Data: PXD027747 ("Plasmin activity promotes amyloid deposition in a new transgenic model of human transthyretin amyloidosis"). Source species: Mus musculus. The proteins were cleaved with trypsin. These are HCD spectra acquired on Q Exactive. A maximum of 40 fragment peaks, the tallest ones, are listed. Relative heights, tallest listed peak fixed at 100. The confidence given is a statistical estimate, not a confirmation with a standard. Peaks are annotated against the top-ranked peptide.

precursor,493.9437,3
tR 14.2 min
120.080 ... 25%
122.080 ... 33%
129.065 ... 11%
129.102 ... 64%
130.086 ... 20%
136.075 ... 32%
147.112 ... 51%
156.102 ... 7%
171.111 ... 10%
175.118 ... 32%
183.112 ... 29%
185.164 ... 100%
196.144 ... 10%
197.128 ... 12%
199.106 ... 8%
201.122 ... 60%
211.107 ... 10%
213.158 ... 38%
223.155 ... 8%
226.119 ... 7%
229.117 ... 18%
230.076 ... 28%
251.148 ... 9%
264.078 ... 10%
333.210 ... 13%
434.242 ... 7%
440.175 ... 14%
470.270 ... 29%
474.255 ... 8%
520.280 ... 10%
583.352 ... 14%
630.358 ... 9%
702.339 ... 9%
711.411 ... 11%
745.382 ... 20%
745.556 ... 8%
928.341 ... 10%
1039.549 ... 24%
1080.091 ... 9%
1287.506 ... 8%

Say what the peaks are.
[(147.112, "y1 +K"), (333.210, "y3 +SV"), (470.270, "y4 +H"), (583.352, "y5 +L"), (711.411, "y6 +Q"), (1039.549, "y10"), (520.280, "y10++"), (213.158, "b2 +LV"), (129.102, "y1-H2O"), (130.086, "y1-NH3"), (185.164, "a2"), (230.076, "internal GGD")]

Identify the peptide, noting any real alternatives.
LVEVGGDVQLHSVK
Confidence: 99%

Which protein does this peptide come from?
Galectin (Lgals7, Q9CRB1), residues 121 to 134.

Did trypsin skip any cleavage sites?
No missed sites.

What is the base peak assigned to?
m/z: 185.164 | Ion: a2 | Description: the first 2 residues (LV), charge 1+, minus CO